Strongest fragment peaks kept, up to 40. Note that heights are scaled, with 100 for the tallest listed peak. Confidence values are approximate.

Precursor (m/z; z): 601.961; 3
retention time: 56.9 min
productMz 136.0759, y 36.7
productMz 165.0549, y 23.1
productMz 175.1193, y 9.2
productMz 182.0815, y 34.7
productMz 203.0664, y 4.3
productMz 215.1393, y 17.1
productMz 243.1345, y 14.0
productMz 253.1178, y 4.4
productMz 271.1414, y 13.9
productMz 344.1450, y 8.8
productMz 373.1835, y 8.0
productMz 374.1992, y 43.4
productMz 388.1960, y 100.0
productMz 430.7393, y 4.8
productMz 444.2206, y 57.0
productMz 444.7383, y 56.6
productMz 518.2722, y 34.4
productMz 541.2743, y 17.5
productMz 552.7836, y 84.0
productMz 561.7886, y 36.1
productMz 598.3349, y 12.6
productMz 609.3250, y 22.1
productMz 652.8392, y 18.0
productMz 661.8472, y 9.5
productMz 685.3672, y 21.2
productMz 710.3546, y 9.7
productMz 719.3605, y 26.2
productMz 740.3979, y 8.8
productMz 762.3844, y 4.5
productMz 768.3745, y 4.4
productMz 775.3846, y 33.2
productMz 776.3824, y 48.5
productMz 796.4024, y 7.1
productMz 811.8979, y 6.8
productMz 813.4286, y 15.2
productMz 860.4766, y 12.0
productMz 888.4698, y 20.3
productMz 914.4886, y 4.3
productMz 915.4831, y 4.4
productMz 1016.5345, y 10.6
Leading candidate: RSEAPPHIFSISDNAY
Confidence: secure
Next best: none close
Formula: C80H118N22O26 | Explained intensity: 76% | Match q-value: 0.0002 | Precursor neutral mass: 1802.861 Da | Order taken from the database: R1-E3, P6-H7, I11-S12
Labelled peaks: [(388.1960, "b7^2"), (552.7836, "b10-H2O^2"), (444.2206, "b4"), (444.7383, "b8^2"), (776.3824, "b14^2"), (136.0759, "imm(Y)"), (561.7886, "b10^2"), (182.0815, "y1"), (518.2722, "b9^2"), (775.3846, "b7"), (719.3605, "b13^2"), (609.3250, "b11-H2O^2"), (888.4698, "b8"), (652.8392, "b12-H2O^2"), (541.2743, "b5"), (271.1414, "b5^2"), (860.4766, "a8"), (710.3546, "b13-H2O^2"), (661.8472, "b12^2"), (373.1835, "b3"), (811.8979, "b15^2"), (253.1178, "y2"), (203.0664, "SD internal")]

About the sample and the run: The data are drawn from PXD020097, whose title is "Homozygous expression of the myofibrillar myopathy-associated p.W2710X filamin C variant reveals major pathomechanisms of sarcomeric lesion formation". The biological source of the sample is Mus musculus. The peptides result from digestion with trypsin. Instrument for these spectra: Q Exactive.